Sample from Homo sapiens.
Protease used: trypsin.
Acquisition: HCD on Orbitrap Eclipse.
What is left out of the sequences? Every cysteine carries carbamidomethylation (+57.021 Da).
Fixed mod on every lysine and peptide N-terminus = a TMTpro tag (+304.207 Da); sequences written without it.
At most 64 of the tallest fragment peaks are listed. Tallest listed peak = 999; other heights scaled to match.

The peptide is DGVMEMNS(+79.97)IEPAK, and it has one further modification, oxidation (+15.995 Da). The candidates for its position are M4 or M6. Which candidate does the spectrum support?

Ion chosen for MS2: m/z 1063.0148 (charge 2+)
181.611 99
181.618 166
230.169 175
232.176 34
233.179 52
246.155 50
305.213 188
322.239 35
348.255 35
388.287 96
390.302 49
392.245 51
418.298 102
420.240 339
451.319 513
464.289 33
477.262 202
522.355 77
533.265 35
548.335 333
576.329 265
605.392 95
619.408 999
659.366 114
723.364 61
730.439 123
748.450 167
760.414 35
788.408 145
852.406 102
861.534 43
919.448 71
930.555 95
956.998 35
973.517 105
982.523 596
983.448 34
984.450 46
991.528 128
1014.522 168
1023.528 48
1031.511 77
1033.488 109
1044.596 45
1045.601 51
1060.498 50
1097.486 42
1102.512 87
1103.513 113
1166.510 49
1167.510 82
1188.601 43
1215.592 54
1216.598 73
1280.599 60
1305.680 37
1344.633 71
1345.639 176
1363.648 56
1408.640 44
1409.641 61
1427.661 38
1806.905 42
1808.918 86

What is seen for b4 at 723.364 and b5 at 852.406 fits M4 and does not fit M6. The position is M4, as in DGVM(+15.99)EMNS(+79.97)IEPAK.

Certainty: 99%
Assigned peaks:
305.213: whole tag
392.245: a1
420.240: b1
451.319: y1
477.262: b2
522.355: y2
548.335: a3
576.329: b3
619.408: y3
659.366: b4-CH4SO
723.364: b4
730.439: y4-H2O
748.450: y4
788.408: b5-CH4SO
852.406: b5
861.534: y5
919.448: b6-CH4SO
930.555: y6-H3PO4
983.448: b6
1033.488: b7-CH4SO
1044.596: y7-H3PO4
1045.601: y7-H3PO4 isotope
1097.486: b7
1166.510: b8-H3PO4
1408.640: b10-H3PO4
1409.641: b10-H3PO4 isotope